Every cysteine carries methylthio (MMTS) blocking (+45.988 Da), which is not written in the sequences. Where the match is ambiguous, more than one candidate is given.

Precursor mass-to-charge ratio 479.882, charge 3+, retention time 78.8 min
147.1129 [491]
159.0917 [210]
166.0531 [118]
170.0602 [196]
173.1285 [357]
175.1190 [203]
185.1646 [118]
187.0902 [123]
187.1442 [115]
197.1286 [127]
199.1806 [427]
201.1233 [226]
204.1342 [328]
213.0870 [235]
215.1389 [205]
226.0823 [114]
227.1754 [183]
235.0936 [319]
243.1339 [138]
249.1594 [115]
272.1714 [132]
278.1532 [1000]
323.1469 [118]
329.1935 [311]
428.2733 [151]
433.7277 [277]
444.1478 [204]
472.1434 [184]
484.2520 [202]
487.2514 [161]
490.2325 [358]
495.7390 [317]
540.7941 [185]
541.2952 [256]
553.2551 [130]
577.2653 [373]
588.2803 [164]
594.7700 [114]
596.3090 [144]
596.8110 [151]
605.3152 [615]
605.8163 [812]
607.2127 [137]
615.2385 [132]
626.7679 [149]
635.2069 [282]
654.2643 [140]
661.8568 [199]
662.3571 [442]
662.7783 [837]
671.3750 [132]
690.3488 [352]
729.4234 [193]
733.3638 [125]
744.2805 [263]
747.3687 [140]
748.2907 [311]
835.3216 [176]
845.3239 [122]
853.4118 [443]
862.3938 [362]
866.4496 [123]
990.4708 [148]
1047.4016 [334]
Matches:
* ICANHYISPDMK | confident, 99%
Mods: only the fixed ones
Formula: C61H96N16O18S3
Calculated mass: 1436.6251 Da
Cleavages seen: 9 of 11
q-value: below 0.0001
Organism: Mus musculus
Measured neutral mass: 1436.624 Da
What each peak is: 147.1129 y(1); 278.1532 y(2); 490.2325 y(4); 577.2653 y(5); 690.3488 y(6); 853.4118 y(7); 990.4708 y(8); 495.7390 y(8)++; 588.2803 y(10)++; 662.7783 y(11)++; 748.2907 b(6); 654.2643 y(11)-NH3++; 235.0936 a(2); 323.1469 internal ANH; 472.1434 internal CANH

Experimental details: The sample was prepared from Mus musculus. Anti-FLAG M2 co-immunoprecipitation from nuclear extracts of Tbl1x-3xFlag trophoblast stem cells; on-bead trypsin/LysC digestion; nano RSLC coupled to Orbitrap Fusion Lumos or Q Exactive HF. Experimental condition: strain: TSGFP trophoblast stem cell line; material: trophoblast stem cells; genotype: Tbl1x-3xFlag overexpression; treatment: PD0325901; dose: 3 µM; extract: anti-FLAG co-immunoprecipitation of nuclear extract, on-bead digest; method: Orbitrap Fusion Lumos. The protein sample was treated with trypsin for digestion. These are HCD spectra.